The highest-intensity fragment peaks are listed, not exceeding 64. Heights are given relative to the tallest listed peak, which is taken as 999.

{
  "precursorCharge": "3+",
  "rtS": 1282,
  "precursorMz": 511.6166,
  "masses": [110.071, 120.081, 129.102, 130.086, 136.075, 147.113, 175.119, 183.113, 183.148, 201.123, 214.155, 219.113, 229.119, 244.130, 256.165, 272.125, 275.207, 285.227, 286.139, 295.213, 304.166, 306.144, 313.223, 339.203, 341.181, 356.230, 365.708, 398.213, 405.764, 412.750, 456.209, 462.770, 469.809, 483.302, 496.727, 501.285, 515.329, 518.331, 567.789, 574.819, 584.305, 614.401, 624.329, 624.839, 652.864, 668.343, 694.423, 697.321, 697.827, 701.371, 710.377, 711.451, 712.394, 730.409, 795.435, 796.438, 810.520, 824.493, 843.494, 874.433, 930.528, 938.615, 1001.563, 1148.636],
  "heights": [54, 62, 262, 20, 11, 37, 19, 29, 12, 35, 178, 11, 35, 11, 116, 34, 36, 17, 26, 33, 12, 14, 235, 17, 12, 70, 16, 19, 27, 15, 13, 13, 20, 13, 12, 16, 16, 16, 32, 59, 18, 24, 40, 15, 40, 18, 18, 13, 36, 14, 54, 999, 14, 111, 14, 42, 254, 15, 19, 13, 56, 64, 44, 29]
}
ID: IDGVFASLPDKDKK - 0.99
Modified residues: none; Error: +2.2 ppm; Matched intensity: 30%; Bonds covered: 11 of 13; Neutral mass: 1531.828 Da; Order taken from the database: P9-D10, K11-D12
Matched peaks:
129.102	y1-18
730.409	y6
120.081	immonium F
574.819	y10^2
930.528	y8
710.377	y13^2
1001.563	y9
652.864	y12^2
147.113	y1
275.207	y2
201.123	a2
229.119	b2
272.125	internal DGV
1148.636	y10
286.139	b3
130.086	y1-17
843.494	y7
584.305	internal PDKDK
501.285	y9^2
518.331	y4
365.708	y6^2
701.371	y13-18^2
712.394	y6-18
306.144	internal FAS
456.209	internal PDKD
304.166	internal GVF
341.181	internal PDK

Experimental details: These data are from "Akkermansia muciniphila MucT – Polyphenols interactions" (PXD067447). The specimen is from Akkermansia muciniphila ATCC BAA-835. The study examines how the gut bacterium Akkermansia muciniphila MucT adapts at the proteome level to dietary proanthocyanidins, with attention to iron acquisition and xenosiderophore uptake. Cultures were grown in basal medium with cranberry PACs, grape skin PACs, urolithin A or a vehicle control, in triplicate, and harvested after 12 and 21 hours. The sample: strain: MucT (ATCC BAA-835); material: cells; medium: basal medium; treatment: vehicle control; time: 12 h. Digestion enzyme: trypsin. Fragmentation was carried out by HCD, with Orbitrap Exploris 480 as the instrument.